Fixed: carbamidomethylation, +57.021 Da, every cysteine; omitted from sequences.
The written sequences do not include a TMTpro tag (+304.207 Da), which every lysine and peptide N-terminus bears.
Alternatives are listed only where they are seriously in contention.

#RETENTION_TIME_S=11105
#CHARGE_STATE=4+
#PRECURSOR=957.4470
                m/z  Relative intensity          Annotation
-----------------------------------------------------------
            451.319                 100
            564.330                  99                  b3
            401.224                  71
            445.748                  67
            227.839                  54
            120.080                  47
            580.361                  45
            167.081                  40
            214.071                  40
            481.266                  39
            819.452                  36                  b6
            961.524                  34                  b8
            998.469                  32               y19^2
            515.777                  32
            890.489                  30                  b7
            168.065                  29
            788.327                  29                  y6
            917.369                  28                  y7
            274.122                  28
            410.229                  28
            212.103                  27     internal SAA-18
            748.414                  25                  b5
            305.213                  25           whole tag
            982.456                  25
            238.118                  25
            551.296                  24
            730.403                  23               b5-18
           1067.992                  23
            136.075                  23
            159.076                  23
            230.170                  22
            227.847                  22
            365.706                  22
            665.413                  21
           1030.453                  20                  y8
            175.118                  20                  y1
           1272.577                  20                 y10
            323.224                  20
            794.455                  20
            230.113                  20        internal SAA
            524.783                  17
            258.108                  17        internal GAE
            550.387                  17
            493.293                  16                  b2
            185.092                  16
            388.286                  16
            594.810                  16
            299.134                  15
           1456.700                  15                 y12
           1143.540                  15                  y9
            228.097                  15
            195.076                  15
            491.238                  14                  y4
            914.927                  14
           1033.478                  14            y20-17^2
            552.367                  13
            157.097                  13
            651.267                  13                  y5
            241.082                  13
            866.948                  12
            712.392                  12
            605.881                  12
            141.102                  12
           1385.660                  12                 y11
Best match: STAPSAAAS[+79.9663]ASASAAASSPAGGGAEALELLEHCGVCR
Chance of being right: 45%
Competing matches: STAPSAAASAS[+79.9663]ASAAASSPAGGGAEALELLEHCGVCR, probability 20%; STAPSAAASASASAAASS[+79.9663]PAGGGAEALELLEHCGVCR, probability 15%
The site of the modification is ambiguous.
Neutral mass: 3825.759 Da

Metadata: The analysed material came from Homo sapiens. Conditions of this sample: method: TMTpro 18-plex, Orbitrap HCD MS2. Enzymatic digestion was performed using trypsin. Ion dissociation was performed by HCD.